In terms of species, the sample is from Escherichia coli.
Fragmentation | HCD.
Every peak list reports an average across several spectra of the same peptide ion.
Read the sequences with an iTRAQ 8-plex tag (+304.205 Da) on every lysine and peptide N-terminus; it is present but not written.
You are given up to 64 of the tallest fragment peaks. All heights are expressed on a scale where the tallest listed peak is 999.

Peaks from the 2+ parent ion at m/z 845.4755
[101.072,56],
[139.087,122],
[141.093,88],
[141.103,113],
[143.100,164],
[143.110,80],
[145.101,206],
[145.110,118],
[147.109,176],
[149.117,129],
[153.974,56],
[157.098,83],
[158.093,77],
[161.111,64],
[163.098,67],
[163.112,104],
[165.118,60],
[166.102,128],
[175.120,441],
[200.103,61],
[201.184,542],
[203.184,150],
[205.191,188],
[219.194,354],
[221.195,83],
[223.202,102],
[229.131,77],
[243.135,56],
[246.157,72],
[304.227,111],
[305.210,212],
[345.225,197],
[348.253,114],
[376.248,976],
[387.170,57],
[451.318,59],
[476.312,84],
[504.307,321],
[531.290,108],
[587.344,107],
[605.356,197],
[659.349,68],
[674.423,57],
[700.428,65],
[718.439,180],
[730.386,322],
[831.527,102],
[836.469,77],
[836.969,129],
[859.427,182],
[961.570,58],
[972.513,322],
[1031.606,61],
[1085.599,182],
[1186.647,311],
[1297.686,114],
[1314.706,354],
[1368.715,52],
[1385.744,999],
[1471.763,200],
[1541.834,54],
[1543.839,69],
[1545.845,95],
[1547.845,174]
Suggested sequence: AQTILEAQGEVAR
Match probability: 99%
Competing matches: none
Calculated mass: 1688.9364 Da
Cleavages seen: 11 of 12
Protein match: Modulator of FtsH protease HflK (hflK, P0ABC7)
Taxon: Escherichia coli
Annotated peaks: imm(Q) at 101.072 | y1-NH3 at 158.093 | y1 at 175.120 | AQ internal at 200.103 | y2-NH3 at 229.131 | LE internal at 243.135 | y2 at 246.157 | cleaved tag at 305.210 | y3 at 345.225 | a1 at 348.253 | b1 at 376.248 | a2 at 476.312 | b2 at 504.307 | y5 at 531.290 | b3-H2O at 587.344 | b3 at 605.356 | y6 at 659.349 | b4-H2O at 700.428 | b4 at 718.439 | y7 at 730.386 | b5 at 831.527 | prec-H2O²⁺ at 836.469 | prec-NH3²⁺ at 836.969 | y8 at 859.427 | y9 at 972.513 | b7 at 1031.606 | y10 at 1085.599 | y11 at 1186.647 | y12-NH3 at 1297.686 | y12 at 1314.706